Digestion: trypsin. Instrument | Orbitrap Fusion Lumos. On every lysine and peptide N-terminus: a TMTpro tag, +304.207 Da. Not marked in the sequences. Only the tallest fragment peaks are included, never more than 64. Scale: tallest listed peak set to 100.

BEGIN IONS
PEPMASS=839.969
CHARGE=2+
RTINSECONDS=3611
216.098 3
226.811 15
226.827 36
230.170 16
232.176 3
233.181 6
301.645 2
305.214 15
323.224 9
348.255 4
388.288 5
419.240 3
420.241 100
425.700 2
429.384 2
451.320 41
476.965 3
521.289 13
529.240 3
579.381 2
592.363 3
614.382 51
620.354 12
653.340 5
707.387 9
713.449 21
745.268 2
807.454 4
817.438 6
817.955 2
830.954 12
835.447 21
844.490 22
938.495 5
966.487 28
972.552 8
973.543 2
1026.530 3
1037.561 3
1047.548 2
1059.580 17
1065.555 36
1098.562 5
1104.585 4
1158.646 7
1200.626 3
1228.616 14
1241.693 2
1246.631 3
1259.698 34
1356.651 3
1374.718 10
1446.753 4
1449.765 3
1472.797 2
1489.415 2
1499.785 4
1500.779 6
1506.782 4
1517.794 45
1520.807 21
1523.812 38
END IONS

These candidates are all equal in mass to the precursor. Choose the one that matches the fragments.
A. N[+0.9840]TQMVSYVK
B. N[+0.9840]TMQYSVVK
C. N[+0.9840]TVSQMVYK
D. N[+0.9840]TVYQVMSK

Option C.

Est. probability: 99%
Annotation: b1 = 420.241; y2 = 614.382; y1 = 451.320; b7 = 1065.555; y8 = 1259.698; b6 = 966.487; y4 = 844.490; y3 = 713.449; b5 = 835.447; y6 = 1059.580; cleaved tag = 305.214; b8 = 1228.616; b2 = 521.289; b3 = 620.354; b4 = 707.387; y5 = 972.552; y7 = 1158.646; b5-18 = 817.438; a6 = 938.495; a5 = 807.454; a7 = 1037.561; a3 = 592.363; a8 = 1200.626; int. SQ = 216.098; y8-18 = 1241.693; b7-18 = 1047.548